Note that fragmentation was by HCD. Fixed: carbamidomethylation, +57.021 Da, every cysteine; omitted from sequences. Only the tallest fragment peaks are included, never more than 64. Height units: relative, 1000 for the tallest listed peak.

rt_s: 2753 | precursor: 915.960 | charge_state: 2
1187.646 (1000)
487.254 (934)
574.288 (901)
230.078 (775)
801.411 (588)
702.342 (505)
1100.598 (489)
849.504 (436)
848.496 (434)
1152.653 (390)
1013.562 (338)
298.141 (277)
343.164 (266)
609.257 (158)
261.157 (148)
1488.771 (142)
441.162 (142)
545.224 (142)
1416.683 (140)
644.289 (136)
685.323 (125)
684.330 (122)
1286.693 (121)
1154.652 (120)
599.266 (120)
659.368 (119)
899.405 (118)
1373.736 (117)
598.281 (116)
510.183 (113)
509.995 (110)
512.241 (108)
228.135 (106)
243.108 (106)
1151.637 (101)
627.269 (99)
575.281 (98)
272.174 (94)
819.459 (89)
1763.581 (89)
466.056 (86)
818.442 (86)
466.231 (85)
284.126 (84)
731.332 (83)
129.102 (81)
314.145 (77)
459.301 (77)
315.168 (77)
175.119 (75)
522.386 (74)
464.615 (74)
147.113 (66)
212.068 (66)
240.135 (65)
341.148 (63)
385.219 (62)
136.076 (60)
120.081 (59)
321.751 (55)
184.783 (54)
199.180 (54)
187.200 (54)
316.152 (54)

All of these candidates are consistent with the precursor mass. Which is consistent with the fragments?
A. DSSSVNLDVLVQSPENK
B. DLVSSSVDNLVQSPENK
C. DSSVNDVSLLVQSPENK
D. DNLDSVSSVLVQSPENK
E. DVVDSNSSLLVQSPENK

It is D, DNLDSVSSVLVQSPENK. b and y ion matches: 7 for A, 7 for B, 6 for C, 17 for D and 6 for E.

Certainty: firm, 99%
Fragment matches: 129.102 -> y1-H2O, 147.113 -> y1, 212.068 -> b2-H2O, 228.135 -> NL internal, 230.078 -> b2, 261.157 -> y2, 298.141 -> LDS-H2O internal, 315.168 -> a3, 316.152 -> LDS internal, 341.148 -> PEN internal, 343.164 -> b3, 441.162 -> b4-NH3, 487.254 -> y4, 545.224 -> b5, 574.288 -> y5, 627.269 -> b6-NH3, 644.289 -> b6, 684.330 -> y6-H2O, 685.323 -> y6-NH3, 702.342 -> y6, 731.332 -> b7, 801.411 -> y7, 899.405 -> b9-H2O, 1013.562 -> y9, 1100.598 -> y10, 1187.646 -> y11, 1286.693 -> y12, 1373.736 -> y13, 1488.771 -> y14